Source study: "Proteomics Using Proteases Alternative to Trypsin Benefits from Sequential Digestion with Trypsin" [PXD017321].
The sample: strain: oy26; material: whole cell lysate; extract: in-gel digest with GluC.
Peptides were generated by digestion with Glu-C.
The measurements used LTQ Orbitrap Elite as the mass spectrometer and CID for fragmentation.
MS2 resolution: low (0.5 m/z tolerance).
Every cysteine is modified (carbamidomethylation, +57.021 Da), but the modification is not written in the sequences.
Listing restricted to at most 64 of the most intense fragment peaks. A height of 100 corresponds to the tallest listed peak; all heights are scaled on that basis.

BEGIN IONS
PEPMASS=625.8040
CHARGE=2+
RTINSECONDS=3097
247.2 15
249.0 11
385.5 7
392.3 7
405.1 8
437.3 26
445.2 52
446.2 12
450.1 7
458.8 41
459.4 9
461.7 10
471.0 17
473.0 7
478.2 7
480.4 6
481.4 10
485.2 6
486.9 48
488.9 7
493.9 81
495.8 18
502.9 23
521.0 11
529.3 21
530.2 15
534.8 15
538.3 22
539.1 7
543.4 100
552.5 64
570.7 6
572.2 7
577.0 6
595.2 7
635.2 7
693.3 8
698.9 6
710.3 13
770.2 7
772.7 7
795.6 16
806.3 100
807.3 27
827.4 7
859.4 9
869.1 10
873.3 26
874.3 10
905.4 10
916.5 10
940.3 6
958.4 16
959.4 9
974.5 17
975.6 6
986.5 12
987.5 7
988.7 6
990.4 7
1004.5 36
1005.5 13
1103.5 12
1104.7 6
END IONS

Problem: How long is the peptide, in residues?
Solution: Residue count: 11.

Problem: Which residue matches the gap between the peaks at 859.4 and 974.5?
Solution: The distance between the peaks is 115.1, which fits the residue mass of aspartate (D), 115.0.

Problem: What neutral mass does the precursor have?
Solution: 1249.593 Da, which is the difference m/z − 1.00728 multiplied by 2.

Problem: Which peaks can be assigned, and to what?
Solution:
806.3  b(7)
552.5  b(10)(2+)
445.2  y(4)
1004.5  b(9)
807.3  b(7) iso1
502.9  b(9)(2+)
974.5  y(9)
247.2  y(2)
1005.5  b(9) iso1
446.2  y(4) iso1
986.5  b(9)-H2O
1103.5  b(10)
859.4  y(8)
635.2  b(5)
392.3  b(3)
975.6  y(9) iso1
1104.7  b(10) iso1

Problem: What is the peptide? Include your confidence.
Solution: IYDSRGNPTVE, confident

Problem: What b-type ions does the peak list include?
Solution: b3, b5, b7, b9 and b10.

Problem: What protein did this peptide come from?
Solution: Enolase 1-1 (eno101, P40370), residues 11 to 21 (other genes whose proteins hold it: 1).